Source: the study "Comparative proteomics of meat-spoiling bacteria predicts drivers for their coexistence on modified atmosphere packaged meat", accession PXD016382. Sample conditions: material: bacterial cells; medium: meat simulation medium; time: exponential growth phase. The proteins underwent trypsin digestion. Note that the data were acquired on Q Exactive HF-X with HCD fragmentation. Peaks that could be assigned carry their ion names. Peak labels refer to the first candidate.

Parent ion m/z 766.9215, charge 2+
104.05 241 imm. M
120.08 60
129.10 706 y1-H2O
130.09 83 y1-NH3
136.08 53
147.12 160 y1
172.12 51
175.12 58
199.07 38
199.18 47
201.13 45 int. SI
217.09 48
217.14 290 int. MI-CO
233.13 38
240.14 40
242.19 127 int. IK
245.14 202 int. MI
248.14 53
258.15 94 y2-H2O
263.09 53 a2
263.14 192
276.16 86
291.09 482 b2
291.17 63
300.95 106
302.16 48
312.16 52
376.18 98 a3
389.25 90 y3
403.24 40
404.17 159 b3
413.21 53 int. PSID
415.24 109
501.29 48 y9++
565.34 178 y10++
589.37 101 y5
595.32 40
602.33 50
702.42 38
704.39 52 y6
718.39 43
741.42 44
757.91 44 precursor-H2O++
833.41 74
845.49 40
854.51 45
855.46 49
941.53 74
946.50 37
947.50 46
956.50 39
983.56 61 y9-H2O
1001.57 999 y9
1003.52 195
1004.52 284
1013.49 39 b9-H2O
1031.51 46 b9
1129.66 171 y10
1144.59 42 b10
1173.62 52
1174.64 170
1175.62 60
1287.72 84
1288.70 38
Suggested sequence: (fo)-MMIKPSIDSLLEK
Probability: 85%
Close rivals: another sequence or form (prob. 15%)
Modifications: formylation on the N-terminus
Calculated monoisotopic mass: 1531.7990 Da
Share of listed intensity explained: 63%
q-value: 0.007
Source protein: DNA-directed RNA polymerase subunit omega (rpoZ, A0A291KIU7)
Location: 1-13
Residues whose order the peaks leave open: M1-M2, P5-I7, L11-E12